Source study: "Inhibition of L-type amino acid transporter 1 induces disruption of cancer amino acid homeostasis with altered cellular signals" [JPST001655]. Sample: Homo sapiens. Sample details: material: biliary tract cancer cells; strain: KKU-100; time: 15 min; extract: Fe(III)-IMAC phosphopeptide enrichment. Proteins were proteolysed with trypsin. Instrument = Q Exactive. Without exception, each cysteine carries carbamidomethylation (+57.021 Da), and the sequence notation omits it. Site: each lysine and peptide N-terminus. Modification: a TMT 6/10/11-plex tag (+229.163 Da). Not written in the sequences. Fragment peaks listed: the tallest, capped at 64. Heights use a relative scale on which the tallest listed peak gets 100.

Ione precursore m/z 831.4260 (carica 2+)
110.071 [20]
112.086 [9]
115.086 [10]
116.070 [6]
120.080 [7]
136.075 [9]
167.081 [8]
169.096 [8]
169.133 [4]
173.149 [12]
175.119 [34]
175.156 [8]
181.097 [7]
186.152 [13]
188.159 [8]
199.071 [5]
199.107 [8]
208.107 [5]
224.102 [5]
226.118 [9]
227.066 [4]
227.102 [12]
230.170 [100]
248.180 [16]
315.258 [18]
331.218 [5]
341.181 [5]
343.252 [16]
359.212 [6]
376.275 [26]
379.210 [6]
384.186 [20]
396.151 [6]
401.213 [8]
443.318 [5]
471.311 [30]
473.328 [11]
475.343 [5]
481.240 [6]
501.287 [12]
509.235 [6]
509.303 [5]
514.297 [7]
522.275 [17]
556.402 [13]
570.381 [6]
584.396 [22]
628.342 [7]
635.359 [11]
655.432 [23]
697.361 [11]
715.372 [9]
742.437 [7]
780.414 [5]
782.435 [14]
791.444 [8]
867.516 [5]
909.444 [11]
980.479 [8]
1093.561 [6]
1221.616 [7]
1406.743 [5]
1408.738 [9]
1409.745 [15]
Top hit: IQIAPDS[Phospho]GGLPER
Assignment confidence: 0.99
Runners-up: nothing close
Modifications: phosphorylation on S7 | Chemical formula: C66[13C]4H118N18[15N]O25P | Calculated monoisotopic mass: 1660.8388 Da | Error: -0.8 ppm | Matched intensity: 50% | Bond coverage: 9 of 12 | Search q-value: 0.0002 | From protein: Far upstream element-binding protein 1 (FUBP1, Q96AE4) | Taxon: Homo sapiens | Neutral mass: 1660.837 Da | Stretches of unproven order: P5-D6, P11-E12
Ions assigned: 175.119 [y(1) +R], 401.213 [y(3) +PE], 514.297 [y(4) +L], 628.342 [y(6) +GG], 343.252 [b(1) +I], 471.311 [b(2) +Q], 584.396 [b(3) +I], 655.432 [b(4) +A], 867.516 [b(6) +PD], 384.186 [y(3)-NH3], 697.361 [y(7)-H3PO4], 909.444 [y(9)-H3PO4], 980.479 [y(10)-H3PO4], 1093.561 [y(11)-H3PO4], 1221.616 [y(12)-H3PO4], 315.258 [a(1)], 443.318 [a(2)], 556.402 [a(3)], 782.435 [prec-H3PO4(2+)], 112.086 [Imm-R-NH3], 230.170 [intact tag]